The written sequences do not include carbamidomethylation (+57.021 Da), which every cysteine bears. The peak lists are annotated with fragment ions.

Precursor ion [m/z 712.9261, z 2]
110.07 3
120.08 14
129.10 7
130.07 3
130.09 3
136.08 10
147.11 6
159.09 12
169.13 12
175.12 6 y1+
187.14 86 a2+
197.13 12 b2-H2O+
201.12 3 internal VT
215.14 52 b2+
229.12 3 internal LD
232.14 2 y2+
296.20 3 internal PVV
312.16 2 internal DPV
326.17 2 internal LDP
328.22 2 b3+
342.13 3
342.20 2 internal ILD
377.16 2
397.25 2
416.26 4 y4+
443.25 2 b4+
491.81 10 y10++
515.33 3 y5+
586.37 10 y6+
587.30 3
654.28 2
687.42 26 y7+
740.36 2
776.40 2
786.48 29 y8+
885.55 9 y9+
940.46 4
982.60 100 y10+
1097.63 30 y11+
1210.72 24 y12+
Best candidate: TILDPVVTAVALGR [0.99]
Modified residues: none
Bonds covered: 11 of 13
Protein match: Glycerol-3-phosphate 2-O-acyltransferase 6 (GPAT6, A0A3Q7I0S2)
Protein positions: 310-323

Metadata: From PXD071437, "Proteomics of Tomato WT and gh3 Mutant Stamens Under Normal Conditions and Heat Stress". Sample: Solanum lycopersicum. Sample details: strain: Micro-Tom; material: stamens from 10 mm floral buds. Digest: trypsin. The experiment used Q Exactive as its mass spectrometer.